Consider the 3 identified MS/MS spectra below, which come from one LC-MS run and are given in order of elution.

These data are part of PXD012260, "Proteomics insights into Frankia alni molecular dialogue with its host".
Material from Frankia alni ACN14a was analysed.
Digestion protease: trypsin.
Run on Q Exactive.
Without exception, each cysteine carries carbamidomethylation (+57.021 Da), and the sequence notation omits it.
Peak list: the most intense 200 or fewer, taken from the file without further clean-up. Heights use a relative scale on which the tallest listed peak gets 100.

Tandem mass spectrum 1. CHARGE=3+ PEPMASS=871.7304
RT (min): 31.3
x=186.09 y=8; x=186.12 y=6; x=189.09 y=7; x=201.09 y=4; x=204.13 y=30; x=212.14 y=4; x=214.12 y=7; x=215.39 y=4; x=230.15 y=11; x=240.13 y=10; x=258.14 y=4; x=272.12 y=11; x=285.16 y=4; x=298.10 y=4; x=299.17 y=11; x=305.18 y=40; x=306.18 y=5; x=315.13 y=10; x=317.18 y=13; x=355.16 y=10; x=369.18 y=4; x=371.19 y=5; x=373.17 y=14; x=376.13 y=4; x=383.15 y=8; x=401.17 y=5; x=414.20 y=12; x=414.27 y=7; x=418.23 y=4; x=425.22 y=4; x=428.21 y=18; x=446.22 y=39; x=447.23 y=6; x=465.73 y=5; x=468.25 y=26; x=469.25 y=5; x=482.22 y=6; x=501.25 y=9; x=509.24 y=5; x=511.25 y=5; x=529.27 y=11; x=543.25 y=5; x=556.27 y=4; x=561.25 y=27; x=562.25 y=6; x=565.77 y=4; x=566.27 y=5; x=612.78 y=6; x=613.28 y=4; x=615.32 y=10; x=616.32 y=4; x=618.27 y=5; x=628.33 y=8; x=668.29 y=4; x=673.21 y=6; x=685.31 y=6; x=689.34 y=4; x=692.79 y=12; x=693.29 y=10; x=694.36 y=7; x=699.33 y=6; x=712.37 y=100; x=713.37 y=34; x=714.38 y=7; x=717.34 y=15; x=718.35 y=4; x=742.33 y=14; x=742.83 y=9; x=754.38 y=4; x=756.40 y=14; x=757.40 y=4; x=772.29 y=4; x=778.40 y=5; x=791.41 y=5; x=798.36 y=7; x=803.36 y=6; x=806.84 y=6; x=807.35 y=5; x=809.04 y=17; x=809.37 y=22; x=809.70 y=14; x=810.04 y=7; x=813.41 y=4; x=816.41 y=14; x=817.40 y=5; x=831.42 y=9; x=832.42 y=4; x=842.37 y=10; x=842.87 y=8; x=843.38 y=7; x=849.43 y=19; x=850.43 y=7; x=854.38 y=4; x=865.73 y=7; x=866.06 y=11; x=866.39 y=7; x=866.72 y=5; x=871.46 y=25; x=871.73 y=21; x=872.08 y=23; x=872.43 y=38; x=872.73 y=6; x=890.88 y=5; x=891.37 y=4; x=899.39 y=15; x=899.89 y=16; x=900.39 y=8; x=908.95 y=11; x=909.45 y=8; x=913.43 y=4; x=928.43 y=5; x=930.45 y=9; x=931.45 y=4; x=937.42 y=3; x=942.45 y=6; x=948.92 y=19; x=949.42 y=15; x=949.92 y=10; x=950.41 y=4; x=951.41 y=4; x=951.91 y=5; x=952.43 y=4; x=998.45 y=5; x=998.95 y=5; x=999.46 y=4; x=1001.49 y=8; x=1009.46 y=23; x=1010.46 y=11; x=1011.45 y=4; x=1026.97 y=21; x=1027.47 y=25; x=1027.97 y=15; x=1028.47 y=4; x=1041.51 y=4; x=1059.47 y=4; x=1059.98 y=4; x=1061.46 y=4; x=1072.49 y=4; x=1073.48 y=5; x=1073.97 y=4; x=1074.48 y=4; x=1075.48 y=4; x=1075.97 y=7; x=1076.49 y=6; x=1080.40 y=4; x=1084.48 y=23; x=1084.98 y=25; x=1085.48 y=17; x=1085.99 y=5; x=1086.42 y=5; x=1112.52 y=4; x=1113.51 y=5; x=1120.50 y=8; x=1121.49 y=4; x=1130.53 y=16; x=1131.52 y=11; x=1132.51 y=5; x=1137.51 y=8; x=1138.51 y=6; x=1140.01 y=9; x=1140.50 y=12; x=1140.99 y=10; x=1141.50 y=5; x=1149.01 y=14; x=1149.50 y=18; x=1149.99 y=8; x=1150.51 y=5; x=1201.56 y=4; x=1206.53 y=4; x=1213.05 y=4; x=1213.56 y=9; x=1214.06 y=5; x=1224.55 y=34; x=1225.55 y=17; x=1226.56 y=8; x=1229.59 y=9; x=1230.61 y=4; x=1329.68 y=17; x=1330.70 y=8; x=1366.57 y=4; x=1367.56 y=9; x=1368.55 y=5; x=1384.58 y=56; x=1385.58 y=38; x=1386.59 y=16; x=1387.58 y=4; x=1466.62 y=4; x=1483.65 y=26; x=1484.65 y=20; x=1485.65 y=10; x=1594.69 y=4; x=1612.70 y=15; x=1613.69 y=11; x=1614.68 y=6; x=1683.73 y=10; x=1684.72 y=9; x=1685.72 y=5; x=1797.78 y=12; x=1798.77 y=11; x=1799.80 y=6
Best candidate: STKEN(+0.98)GVVNAEVCSQCHPFYTGK (0.99)
Monoisotopic mass: 2612.1635 Da; Share of listed intensity explained: 80%; Precursor neutral mass: 2612.169 Da
Fragment matches:
mz,ion
204.13,y2
305.18,y3
468.25,y4
615.32,y5
712.37,y6
849.43,y7
425.22,y7^2+
1009.46,y8
1137.51,y9
1224.55,y10
612.78,y10^2+
1384.58,y11
692.79,y11^2+
1483.65,y12
742.33,y12^2+
1612.70,y13
806.84,y13^2+
1683.73,y14
842.37,y14^2+
1797.78,y15
899.39,y15^2+
948.92,y16^2+
998.45,y17^2+
1026.97,y18^2+
1084.48,y19^2+
1149.01,y20^2+
1213.05,y21^2+
809.04,y21^3+
189.09,b2
317.18,b3
446.22,b4
561.25,b5
618.27,b6
717.34,b7
816.41,b8
930.45,b9
465.73,b9^2+
1001.49,b10
501.25,b10^2+
1130.53,b11
565.77,b11^2+
1229.59,b12
951.41,b17^2+
1073.48,b19^2+
186.12,y2-H2O
694.36,y6-H2O
831.42,y7-H2O
1120.50,y9-NH3
1206.53,y10-H2O
1366.57,y11-H2O
1367.56,y11-NH3
1466.62,y12-NH3
1594.69,y13-H2O
890.88,y15-NH3^2+
1075.97,y19-NH3^2+
1140.01,y20-H2O^2+
299.17,b3-H2O
428.21,b4-H2O
543.25,b5-H2O
272.12,b5-H2O^2+
699.33,b7-H2O
913.43,b9-NH3
1112.52,b11-H2O
1113.51,b11-NH3
418.23,a4
689.34,a7
865.73,parent-H2O^3+
871.73,parent^3+
186.09,int(NA)
201.09,int(AE)
212.14,int(TK-H2O)
214.12,int(VN)
230.15,int(TK)
240.13,int(KE-H2O)
258.14,int(KE)
285.16,int(VNA)
298.10,int(CH)
315.13,int(NAE)
355.16,int(KEN(+0.98)-H2O)
371.19,int(N(+0.98)GVV)
373.17,int(KEN(+0.98))
376.13,int(CSQ)
401.17,int(EN(+0.98)GV)
414.20,int(VNAE)
509.24,int(PFYT)
306.18,y3 isotope
447.23,b4 isotope
469.25,y4 isotope
562.25,b5 isotope
566.27,b11^2+ isotope
613.28,y10^2+ isotope
616.32,y5 isotope
693.29,y11^2+ isotope
713.37,y6 isotope
714.38,y6 2nd isotope
718.35,b7 isotope
742.83,y12^2+ isotope
807.35,y13^2+ isotope
809.37,y21^3+ isotope
809.70,y21^3+ 2nd isotope
810.04,y21^3+ 3rd isotope
832.42,y7-H2O isotope
842.87,y14^2+ isotope
843.38,y14^2+ 2nd isotope
850.43,y7 isotope
866.06,parent-H2O^3+ isotope
866.39,parent-H2O^3+ 2nd isotope
866.72,parent-H2O^3+ 3rd isotope
899.89,y15^2+ isotope
900.39,y15^2+ 2nd isotope
931.45,b9 isotope
949.42,y16^2+ isotope
949.92,y16^2+ 2nd isotope
950.41,y16^2+ 3rd isotope
951.91,b17^2+ isotope
998.95,y17^2+ isotope
999.46,y17^2+ 2nd isotope
1010.46,y8 isotope
1027.47,y18^2+ isotope
1027.97,y18^2+ 2nd isotope
1028.47,y18^2+ 3rd isotope
1084.98,y19^2+ isotope
1085.48,y19^2+ 2nd isotope
1085.99,y19^2+ 3rd isotope
1121.49,y9-NH3 isotope
1138.51,y9 isotope
1140.50,y20-H2O^2+ isotope
1140.99,y20-H2O^2+ 2nd isotope
1141.50,y20-H2O^2+ 3rd isotope
1149.50,y20^2+ isotope
1225.55,y10 isotope
1226.56,y10 2nd isotope
1368.55,y11-NH3 isotope
1385.58,y11 isotope
1386.59,y11 2nd isotope
1387.58,y11 3rd isotope
1484.65,y12 isotope
1485.65,y12 2nd isotope
1613.69,y13 isotope
1684.72,y14 isotope
1685.72,y14 2nd isotope

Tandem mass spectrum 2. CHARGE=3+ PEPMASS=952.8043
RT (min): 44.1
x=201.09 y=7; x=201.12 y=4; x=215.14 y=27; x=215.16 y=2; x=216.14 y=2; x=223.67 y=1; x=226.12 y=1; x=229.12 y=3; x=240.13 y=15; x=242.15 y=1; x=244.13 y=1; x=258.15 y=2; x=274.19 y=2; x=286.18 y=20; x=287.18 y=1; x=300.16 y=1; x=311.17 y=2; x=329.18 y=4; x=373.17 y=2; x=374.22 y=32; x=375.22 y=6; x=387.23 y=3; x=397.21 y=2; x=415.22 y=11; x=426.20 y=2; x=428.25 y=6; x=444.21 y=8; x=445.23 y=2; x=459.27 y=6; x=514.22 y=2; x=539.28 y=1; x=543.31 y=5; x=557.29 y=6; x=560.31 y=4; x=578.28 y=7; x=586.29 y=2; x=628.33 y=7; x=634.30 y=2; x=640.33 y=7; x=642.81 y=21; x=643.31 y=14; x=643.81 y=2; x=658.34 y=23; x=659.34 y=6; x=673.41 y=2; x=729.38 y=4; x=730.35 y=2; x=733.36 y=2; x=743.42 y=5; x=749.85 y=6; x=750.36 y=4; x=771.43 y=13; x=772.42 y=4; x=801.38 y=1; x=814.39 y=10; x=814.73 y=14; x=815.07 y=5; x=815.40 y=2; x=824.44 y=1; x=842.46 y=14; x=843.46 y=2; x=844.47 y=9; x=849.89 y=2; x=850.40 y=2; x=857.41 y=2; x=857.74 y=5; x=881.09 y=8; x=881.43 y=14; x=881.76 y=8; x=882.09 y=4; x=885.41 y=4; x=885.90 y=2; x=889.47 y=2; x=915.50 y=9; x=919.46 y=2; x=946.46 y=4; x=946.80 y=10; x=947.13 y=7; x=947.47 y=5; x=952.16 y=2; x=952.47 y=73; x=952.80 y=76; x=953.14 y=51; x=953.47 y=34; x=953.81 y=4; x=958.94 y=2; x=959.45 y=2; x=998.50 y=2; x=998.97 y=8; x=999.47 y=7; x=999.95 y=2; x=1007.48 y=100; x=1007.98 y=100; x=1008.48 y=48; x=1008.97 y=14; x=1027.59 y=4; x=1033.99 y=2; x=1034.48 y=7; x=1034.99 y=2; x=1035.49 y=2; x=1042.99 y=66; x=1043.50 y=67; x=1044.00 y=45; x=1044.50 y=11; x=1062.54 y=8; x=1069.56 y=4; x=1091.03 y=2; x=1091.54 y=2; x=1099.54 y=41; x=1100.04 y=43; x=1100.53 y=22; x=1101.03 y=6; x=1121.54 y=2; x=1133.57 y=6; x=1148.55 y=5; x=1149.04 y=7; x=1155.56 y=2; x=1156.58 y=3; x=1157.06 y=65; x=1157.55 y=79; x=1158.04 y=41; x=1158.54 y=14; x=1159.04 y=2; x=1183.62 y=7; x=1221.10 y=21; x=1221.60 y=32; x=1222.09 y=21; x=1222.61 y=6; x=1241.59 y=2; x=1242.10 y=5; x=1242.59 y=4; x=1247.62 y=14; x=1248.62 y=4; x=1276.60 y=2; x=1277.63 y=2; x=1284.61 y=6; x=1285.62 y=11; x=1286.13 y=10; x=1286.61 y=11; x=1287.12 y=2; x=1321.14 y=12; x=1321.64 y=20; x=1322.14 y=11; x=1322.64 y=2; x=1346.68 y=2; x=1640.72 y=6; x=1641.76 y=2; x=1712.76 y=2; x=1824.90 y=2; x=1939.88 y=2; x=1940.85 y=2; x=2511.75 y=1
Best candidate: TLAEKDIAPFAAEVDEHERFPDQAR at M+1 (0.99)
Monoisotopic mass: 2854.3886 Da; Share of listed intensity explained: 81%; Precursor neutral mass: 2855.391 Da (M+1 peak)
Fragment matches:
mz,ion
374.22,y3
586.29,y5
733.36,y6
889.47,y7
445.23,y7^2+
1155.56,y9
578.28,y9^2+
1284.61,y10
642.81,y10^2+
749.85,y12^2+
849.89,y14^2+
885.41,y15^2+
958.94,y16^2+
1007.48,y17^2+
1042.99,y18^2+
1099.54,y19^2+
1157.06,y20^2+
1221.10,y21^2+
1285.62,y22^2+
857.41,y22^3+
1321.14,y23^2+
881.09,y23^3+
215.14,b2
286.18,b3
415.22,b4
543.31,b5
658.34,b6
771.43,b7
842.46,b8
919.46,b17^2+
1241.59,b22^2+
634.30,y10-NH3^2+
998.97,y17-NH3^2+
1033.99,y18-H2O^2+
1034.48,y18-NH3^2+
1091.03,y19-NH3^2+
1148.55,y20-NH3^2+
1276.60,y22-H2O^2+
397.21,b4-H2O
640.33,b6-H2O
824.44,b8-H2O
1069.56,b10-NH3
387.23,a4
946.46,parent-H2O^3+
946.80,parent-NH3^3+
952.47,parent^3+
201.09,int(AE)
201.12,int(DI-CO)
229.12,int(DI)
240.13,int(EK-H2O)
244.13,int(KD)
258.15,int(EK)
300.16,int(DIA)
311.17,int(AEK-H2O)
329.18,int(AEK)
373.17,int(EKD)
428.25,int(KDIA)
444.21,int(AEKD)
216.14,b2 isotope
287.18,b3 isotope
375.22,y3 isotope
643.31,y10^2+ isotope
643.81,y10^2+ 2nd isotope
659.34,b6 isotope
750.36,y12^2+ isotope
843.46,b8 isotope
850.40,y14^2+ isotope
881.43,y23^3+ isotope
881.76,y23^3+ 2nd isotope
882.09,y23^3+ 3rd isotope
885.90,y15^2+ isotope
947.13,parent-NH3^3+ isotope
952.80,parent^3+ isotope
953.14,parent^3+ 2nd isotope
953.47,parent^3+ 3rd isotope
999.47,y17-NH3^2+ isotope
1007.98,y17^2+ isotope
1008.48,y17^2+ 2nd isotope
1008.97,y17^2+ 3rd isotope
1034.99,y18-NH3^2+ isotope
1035.49,y18-NH3^2+ 2nd isotope
1043.50,y18^2+ isotope
1044.00,y18^2+ 2nd isotope
1044.50,y18^2+ 3rd isotope
1091.54,y19-NH3^2+ isotope
1100.04,y19^2+ isotope
1100.53,y19^2+ 2nd isotope
1101.03,y19^2+ 3rd isotope
1149.04,y20-NH3^2+ isotope
1156.58,y9 isotope
1221.60,y21^2+ isotope
1222.09,y21^2+ 2nd isotope
1242.10,b22^2+ isotope
1242.59,b22^2+ 2nd isotope
1286.13,y22^2+ isotope
1321.64,y23^2+ isotope
1322.14,y23^2+ 2nd isotope
1322.64,y23^2+ 3rd isotope

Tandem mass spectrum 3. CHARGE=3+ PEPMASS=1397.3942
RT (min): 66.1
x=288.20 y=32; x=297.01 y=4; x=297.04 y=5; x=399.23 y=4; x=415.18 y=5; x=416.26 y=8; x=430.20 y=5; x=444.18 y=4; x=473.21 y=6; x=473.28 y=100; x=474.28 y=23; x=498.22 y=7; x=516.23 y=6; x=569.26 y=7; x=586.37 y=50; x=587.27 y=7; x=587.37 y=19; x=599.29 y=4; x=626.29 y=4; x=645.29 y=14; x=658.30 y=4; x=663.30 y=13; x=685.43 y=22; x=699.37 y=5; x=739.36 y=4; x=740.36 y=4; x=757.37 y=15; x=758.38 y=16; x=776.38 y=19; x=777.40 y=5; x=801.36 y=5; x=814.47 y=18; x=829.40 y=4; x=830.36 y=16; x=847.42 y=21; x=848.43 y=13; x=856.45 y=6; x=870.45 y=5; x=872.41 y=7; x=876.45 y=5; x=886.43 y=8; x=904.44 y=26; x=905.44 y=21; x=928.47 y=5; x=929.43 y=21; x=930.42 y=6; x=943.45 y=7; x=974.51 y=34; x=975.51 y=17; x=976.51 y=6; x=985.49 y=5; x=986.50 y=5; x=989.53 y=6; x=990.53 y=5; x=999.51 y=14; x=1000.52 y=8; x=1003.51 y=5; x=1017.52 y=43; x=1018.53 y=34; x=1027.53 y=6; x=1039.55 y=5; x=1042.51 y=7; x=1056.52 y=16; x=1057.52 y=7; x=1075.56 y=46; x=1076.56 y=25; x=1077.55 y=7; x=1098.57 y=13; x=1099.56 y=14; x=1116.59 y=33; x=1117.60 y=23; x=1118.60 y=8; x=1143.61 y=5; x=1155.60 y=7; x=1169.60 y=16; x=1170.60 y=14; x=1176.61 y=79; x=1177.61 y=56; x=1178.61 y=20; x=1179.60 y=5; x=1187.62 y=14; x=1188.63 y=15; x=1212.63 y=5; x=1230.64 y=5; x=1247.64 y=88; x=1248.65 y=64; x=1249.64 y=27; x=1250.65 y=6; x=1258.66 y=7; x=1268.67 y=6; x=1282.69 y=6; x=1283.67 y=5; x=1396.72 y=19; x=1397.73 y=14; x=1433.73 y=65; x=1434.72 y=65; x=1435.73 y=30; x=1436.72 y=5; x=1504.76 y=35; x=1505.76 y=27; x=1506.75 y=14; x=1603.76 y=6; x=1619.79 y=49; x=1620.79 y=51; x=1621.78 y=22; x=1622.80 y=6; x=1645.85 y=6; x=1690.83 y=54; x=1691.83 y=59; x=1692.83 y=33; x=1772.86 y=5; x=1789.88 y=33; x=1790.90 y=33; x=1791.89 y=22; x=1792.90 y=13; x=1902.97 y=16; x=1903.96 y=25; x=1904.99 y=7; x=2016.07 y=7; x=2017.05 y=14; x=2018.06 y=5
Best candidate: FLSADELAGIVAATDAVEGDLLLLVADAWATTCEVLGQLR at M+3 (0.99)
Monoisotopic mass: 4186.1508 Da; Share of listed intensity explained: 78%; Precursor neutral mass: 4189.161 Da (M+3 peak)
Fragment matches:
mz,ion
288.20,y2
416.26,y3
473.28,y4
586.37,y5
685.43,y6
814.47,y7
974.51,y8
1075.56,y9
1176.61,y10
1247.64,y11
1433.73,y12
1504.76,y13
1619.79,y14
1690.83,y15
1789.88,y16
1902.97,y17
2016.07,y18
663.30,b6
776.38,b7
847.42,b8
904.44,b9
1017.52,b10
1116.59,b11
1187.62,b12
1258.66,b13
399.23,y7-NH3^2+
1772.86,y16-NH3
645.29,b6-H2O
758.38,b7-H2O
829.40,b8-H2O
886.43,b9-H2O
999.51,b10-H2O
1098.57,b11-H2O
1169.60,b12-H2O
876.45,a9
989.53,a10
415.18,int(DAVE)
474.28,y4 isotope
587.37,y5 isotope
848.43,b8 isotope
905.44,b9 isotope
975.51,y8 isotope
976.51,y8 2nd isotope
990.53,a10 isotope
1000.52,b10-H2O isotope
1018.53,b10 isotope
1076.56,y9 isotope
1117.60,b11 isotope
1118.60,b11 2nd isotope
1170.60,b12-H2O isotope
1177.61,y10 isotope
1178.61,y10 2nd isotope
1179.60,y10 3rd isotope
1188.63,b12 isotope
1248.65,y11 isotope
1434.72,y12 isotope
1435.73,y12 2nd isotope
1505.76,y13 isotope
1506.75,y13 2nd isotope
1620.79,y14 isotope
1621.78,y14 2nd isotope
1691.83,y15 isotope
1692.83,y15 2nd isotope
1903.96,y17 isotope